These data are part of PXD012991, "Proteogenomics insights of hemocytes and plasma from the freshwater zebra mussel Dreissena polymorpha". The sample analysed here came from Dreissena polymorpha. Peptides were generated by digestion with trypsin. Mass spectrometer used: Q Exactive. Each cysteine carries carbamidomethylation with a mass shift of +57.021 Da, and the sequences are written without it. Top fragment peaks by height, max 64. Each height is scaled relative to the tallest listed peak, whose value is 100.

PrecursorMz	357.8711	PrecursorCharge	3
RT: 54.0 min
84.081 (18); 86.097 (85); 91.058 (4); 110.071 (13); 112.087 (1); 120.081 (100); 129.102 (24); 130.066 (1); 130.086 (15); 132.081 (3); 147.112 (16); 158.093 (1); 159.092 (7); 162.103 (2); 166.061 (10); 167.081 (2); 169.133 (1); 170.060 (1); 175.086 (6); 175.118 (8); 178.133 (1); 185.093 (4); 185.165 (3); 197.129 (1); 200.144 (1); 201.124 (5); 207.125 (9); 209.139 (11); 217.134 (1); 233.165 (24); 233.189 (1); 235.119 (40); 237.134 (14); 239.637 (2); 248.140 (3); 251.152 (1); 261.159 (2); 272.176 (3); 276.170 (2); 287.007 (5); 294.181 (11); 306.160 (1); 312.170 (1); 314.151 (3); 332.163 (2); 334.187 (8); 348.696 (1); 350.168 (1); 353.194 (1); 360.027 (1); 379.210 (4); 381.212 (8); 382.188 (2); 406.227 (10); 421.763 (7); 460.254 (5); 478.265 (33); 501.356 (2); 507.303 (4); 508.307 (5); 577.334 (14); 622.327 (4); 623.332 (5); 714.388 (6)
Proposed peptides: {"LFPHVPSFK": 0.99}
Modified residues: none | Elemental formula: C54H78N12O11 | Monoisotopic mass: 1070.5913 Da | Precursor error: +0.2 ppm | Explained intensity: 82% | Bonds covered: 7 of 8 | Measured neutral mass: 1070.591 Da | Order taken from the database: L1-F2
Fragment assignments: [(84.081, "K-NH3 immonium"), (86.097, "L/I immonium"), (110.071, "H immonium"), (120.081, "F immonium"), (129.102, "y1-H2O"), (130.086, "y1-NH3"), (147.112, "y1"), (167.081, "internal PS-H2O"), (169.133, "internal VP-CO"), (185.093, "internal PS"), (197.129, "internal VP"), (207.125, "internal PH-CO"), (209.139, "internal HV-CO"), (233.165, "a2"), (235.119, "internal PH"), (237.134, "internal HV"), (239.637, "y4^2"), (248.140, "b4^2"), (261.159, "b2"), (276.170, "y2-H2O"), (294.181, "y2"), (334.187, "internal PHV"), (348.696, "y6-H2O^2"), (381.212, "y3"), (382.188, "internal FPH"), (406.227, "y7^2"), (460.254, "y4-H2O"), (478.265, "y4"), (577.334, "y5"), (714.388, "y6")]